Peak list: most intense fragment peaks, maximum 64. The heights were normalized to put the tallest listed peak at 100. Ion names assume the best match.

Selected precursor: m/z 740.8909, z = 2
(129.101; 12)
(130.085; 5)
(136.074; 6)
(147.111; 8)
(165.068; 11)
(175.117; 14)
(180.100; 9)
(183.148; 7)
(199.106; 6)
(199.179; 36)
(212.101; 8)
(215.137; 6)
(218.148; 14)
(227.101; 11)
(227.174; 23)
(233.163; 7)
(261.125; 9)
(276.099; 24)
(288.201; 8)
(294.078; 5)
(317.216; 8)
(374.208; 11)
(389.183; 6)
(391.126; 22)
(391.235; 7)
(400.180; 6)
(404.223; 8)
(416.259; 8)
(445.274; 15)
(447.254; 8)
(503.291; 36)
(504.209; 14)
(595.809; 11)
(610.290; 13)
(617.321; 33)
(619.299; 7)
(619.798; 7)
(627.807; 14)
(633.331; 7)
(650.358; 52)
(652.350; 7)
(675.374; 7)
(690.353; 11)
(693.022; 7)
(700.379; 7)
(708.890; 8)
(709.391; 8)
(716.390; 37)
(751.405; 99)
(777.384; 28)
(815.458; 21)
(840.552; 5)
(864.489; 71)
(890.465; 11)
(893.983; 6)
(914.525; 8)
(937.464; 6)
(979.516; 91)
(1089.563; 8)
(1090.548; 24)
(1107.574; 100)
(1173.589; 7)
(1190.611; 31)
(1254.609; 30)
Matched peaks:
- 175.12: y1 +R
- 288.20: y2 +L
- 416.26: y3 +Q
- 503.29: y4 +S
- 650.36: y5 +F
- 751.41: y6 +T
- 864.49: y7 +L
- 979.52: y8 +D
- 1107.57: y9 +Q
- 1254.61: y10 +M(+15.99)
- 627.81: y10++
- 227.17: b2 +LL
- 374.21: b3 +M(+15.99)
- 633.33: y5-NH3
- 1089.56: y9-H2O
- 1090.55: y9-NH3
- 1190.61: y10-CH4SO
- 595.81: y10-CH4SO++
- 619.30: y10-NH3++
- 199.18: a2
- 708.89: prec-CH4SO++
- 215.14: int LT
- 261.13: int LM(+15.99)
- 276.10: int M(+15.99)Q
- 389.18: int LM(+15.99)Q
- 391.13: int M(+15.99)QD
- 504.21: int LM(+15.99)QD
- 619.80: y10-NH3++ isotope
- 709.39: prec-CH4SO++ isotope
Rank 1: LLM(+15.99)QDLTFSQLR - 99%
Mods: oxidation on M3
Monoisotopic mass: 1479.7756 Da
Share of listed intensity explained: 68%
Bonds covered: 10 of 11
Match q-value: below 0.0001
Measured neutral mass: 1479.767 Da

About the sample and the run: Protease used: trypsin. Data were collected with HCD fragmentation on Orbitrap Fusion Lumos.